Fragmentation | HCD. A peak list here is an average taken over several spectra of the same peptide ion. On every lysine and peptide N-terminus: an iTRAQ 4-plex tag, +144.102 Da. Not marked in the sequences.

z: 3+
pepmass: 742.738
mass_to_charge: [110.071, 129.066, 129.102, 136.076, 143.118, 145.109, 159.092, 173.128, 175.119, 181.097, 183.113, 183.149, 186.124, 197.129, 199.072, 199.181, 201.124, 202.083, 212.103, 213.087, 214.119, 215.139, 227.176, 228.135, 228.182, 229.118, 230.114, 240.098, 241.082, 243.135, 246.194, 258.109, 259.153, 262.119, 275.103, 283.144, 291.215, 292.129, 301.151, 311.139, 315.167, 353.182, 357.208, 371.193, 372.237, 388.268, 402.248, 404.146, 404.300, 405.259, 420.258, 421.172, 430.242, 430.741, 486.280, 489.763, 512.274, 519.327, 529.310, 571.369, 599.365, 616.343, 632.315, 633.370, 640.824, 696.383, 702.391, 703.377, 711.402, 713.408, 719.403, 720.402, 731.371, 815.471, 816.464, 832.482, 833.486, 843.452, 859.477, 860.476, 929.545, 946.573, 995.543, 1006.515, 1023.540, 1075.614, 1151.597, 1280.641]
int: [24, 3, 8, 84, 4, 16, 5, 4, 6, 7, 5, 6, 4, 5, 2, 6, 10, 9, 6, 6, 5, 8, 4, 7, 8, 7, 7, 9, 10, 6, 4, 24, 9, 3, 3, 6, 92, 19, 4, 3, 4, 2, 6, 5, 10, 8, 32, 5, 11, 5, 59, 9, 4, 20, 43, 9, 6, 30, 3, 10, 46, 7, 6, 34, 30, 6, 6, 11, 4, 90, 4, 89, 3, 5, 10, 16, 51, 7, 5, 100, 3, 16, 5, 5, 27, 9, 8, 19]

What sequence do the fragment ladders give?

Neutral mass 2225.192 Da (precursor m/z 742.738, 3+).

Reading from the C-terminal end, the y series starts at water plus a proton (19.018):
y1 291.215: +272.197 = K(+144.10)
y2 420.258: +129.043 = E
y3 519.327: +99.069 = V
y4 633.370: +114.043 = N
y5 720.402: +87.032 = S
y6 833.486: +113.084 = L/I
y7 946.573: +113.087 = L/I
y8 1075.614: +129.041 = E
Gap between the last y ion and the whole peptide (MH+): 1150.59 = a gap (residues unknown)

b ladder as read from the N-terminus, with a proton (1.007) as the base:
b1 259.153: +258.146 = N with the terminal +144.10
b2 372.237: +113.084 = L/I
b3 486.280: +114.043 = N
b4 599.365: +113.085 = L/I
b5 713.408: +114.043 = N
b6 860.476: +147.068 = F
b7 1023.540: +163.064 = Y
b8 1151.597: +128.057 = Q
b9 1280.641: +129.044 = E

The peptide NLNLNFYQELLSNVEK is the match, with a theoretical mass of 2225.194 Da. The mass differences alone cannot distinguish L from I.

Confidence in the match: 99%
Assignments:
291.215	y1+
420.258	y2+
519.327	y3+
633.370	y4+
720.402	y5+
833.486	y6+
946.573	y7+
1075.614	y8+
259.153	b1+
372.237	b2+
486.280	b3+
599.365	b4+
713.408	b5+
860.476	b6+
1023.540	b7+
1151.597	b8+
1280.641	b9+
402.248	y2-H2O+
616.343	y4-NH3+
702.391	y5-H2O+
703.377	y5-NH3+
815.471	y6-H2O+
816.464	y6-NH3+
929.545	y7-NH3+
529.310	y8-H2O++
696.383	b5-NH3+
843.452	b6-NH3+
1006.515	b7-NH3+
571.369	a4+
832.482	a6+
995.543	a7+
173.128	int. LS-CO
183.113	int. LS-H2O
186.124	int. NV-CO
199.181	int. LL-CO
201.124	int. LS
202.083	int. SN
214.119	int. NV
215.139	int. EL-CO
227.176	int. LL
228.135	int. LN
229.118	int. VE
230.114	int. QE-CO
240.098	int. QE-H2O
243.135	int. EL
258.109	int. QE
262.119	int. NF
283.144	int. FY-CO
292.129	int. YQ
301.151	int. SNV
311.139	int. FY
315.167	int. LSN
353.182	int. QEL-H2O
371.193	int. QEL
421.172	int. YQE
136.076	Y immonium
145.109	whole tag